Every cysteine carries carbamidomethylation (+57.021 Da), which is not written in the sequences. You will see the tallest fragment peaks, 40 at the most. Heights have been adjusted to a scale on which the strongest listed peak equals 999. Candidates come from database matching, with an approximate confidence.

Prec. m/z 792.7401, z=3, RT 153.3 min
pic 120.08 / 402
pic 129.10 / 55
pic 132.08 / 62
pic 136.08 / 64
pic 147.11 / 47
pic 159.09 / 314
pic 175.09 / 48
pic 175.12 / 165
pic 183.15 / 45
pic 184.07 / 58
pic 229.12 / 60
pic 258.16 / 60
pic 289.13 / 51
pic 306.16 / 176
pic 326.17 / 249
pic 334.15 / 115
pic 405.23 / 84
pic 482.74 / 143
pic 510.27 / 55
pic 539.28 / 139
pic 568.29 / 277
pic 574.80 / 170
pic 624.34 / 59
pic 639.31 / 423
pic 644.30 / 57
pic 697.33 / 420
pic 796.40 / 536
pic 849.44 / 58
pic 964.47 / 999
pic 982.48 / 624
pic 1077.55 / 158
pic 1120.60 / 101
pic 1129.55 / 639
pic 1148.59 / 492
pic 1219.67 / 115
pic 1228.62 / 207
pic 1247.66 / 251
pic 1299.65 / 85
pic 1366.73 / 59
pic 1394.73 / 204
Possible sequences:
1) [Formyl]-DRPIEPLDLAVFWVEYVMR 60%
Measured neutral mass: 2375.198 Da
Peaks accounted for:
175.12,y1+
306.16,y2+
405.23,y3+
568.29,y4+
697.33,y5+
796.40,y6+
982.48,y7+
1129.55,y8+
1228.62,y9+
1299.65,y10+
510.27,b4+
639.31,b5+
849.44,b7+
964.47,b8+
482.74,b8++
1077.55,b9+
539.28,b9++
1148.59,b10+
574.80,b10++
1247.66,b11+
624.34,b11++
1394.73,b12+
289.13,y2-NH3+
1120.60,a10+
1219.67,a11+
1366.73,a12+
229.12,int LD
326.17,int PLD
334.15,int FW
120.08,imm F
136.08,imm Y
159.09,imm W

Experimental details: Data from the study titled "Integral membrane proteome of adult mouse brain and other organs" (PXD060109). Source species: Mus musculus. Sample conditions: genotype: wild type; material: intestine; extract: integral membrane fraction (carbonate-extracted); time: adult. enzyme=trypsin.